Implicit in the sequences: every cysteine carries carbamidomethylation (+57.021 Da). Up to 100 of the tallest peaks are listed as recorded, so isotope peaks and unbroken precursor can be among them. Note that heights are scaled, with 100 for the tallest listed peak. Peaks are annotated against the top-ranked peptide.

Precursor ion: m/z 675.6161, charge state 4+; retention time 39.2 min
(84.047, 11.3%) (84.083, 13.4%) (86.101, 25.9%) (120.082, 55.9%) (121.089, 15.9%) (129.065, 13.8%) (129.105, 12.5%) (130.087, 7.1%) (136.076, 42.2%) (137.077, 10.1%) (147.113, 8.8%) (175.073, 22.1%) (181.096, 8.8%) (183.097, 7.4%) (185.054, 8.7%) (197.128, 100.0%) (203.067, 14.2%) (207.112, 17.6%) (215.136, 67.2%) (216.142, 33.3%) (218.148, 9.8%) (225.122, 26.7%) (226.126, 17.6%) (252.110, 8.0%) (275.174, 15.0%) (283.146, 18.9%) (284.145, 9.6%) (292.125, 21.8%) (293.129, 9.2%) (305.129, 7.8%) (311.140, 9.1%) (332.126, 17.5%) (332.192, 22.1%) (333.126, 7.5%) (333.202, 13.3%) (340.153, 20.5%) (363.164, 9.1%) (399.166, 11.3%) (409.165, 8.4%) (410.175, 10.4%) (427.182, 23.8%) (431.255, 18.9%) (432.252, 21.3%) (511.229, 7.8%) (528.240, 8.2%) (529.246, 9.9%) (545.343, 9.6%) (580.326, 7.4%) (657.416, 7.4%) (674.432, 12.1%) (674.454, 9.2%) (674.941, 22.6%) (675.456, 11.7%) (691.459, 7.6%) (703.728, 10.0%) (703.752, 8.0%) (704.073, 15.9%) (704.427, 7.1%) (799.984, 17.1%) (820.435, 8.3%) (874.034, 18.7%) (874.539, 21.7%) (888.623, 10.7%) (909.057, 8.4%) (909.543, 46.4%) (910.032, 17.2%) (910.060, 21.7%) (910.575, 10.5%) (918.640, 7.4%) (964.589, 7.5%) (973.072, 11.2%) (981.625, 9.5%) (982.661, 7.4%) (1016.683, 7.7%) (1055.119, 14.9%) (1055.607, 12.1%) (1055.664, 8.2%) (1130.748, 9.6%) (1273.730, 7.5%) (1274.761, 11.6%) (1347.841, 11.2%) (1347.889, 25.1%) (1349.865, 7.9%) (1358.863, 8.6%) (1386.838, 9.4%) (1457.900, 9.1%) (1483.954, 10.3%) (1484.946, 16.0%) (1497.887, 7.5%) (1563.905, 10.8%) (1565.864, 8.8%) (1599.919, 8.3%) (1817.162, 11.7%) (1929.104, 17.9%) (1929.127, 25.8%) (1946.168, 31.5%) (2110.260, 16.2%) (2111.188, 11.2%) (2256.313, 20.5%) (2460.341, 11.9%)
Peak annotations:
147.113	y1 +K
218.148	y2 +A
275.174	y3 +G
332.192	y4 +G
431.255	y5 +V
657.416	y7 +LI
1483.954	y14
799.984	y15++ +N[Deamidated]
909.057	y17++ +AF
973.072	y18++ +Q
130.087	y1-NH3
225.122	b2-H2O
340.153	b3-H2O
427.182	b4-H2O
215.136	a2
363.164	internal-YQA
120.082	imm(F)
136.076	imm(Y)
137.077	imm(Y) 13C
1484.946	y14 13C
Rank 1: EIDSFYQAFN[Deamidated]HPLRPLLLIVGGAK
ID confidence: 0.40
Other candidates: EIDSFYQAFNHPLRPLLLIVGGAK isolated at M+1, probability 0.05
Measured neutral mass: 2698.435 Da

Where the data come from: Recorded for this sample: organism: Helicobacter pylori. Digestion was done with trypsin.